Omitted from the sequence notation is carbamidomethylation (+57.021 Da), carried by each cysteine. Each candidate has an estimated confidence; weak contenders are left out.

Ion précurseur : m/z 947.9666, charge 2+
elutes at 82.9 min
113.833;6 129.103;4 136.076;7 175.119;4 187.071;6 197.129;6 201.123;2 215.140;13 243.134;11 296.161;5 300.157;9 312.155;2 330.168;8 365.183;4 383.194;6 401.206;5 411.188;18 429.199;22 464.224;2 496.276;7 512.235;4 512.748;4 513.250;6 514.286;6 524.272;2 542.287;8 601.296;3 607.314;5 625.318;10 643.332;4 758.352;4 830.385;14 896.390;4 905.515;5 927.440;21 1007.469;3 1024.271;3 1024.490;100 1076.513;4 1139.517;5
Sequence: ELADITLDPPPNCSAGPK
How sure: 0.90
Other possibilities: none found
Modified residues: only the fixed ones
Molecular formula: C81H131N21O29S
Calculated monoisotopic mass: 1893.9142 Da
Mass error: +2.3 ppm
Explained intensity: 78%
Bonds covered: 8 of 17
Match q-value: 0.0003
Neutral mass: 1893.919 Da
Order not shown by the fragments: E1-L2, A3-D4, P11-K18
Fragment matches: [(830.39, "y8"), (927.44, "y9 +P"), (464.22, "y9(2+)"), (1024.49, "y10 +P"), (512.75, "y10(2+)"), (1139.52, "y11 +D"), (243.13, "b2 +EL"), (429.20, "b4 +AD"), (542.29, "b5 +I"), (643.33, "b6 +T"), (129.10, "y1-18"), (1007.47, "y10-17"), (296.16, "b3-18"), (411.19, "b4-18"), (524.27, "b5-18"), (625.32, "b6-18"), (215.14, "a2"), (401.21, "a4"), (514.29, "a5"), (187.07, "int. AD"), (300.16, "int. LAD"), (312.16, "int. DIT-18"), (330.17, "int. DIT")]

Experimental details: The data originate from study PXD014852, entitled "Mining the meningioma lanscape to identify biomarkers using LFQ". The specimen is from Homo sapiens. Sample details: material: brain tumor tissue; clinical group: meningioma. Protein digestion was performed with trypsin. Mass spectrometer Q Exactive, fragmentation HCD.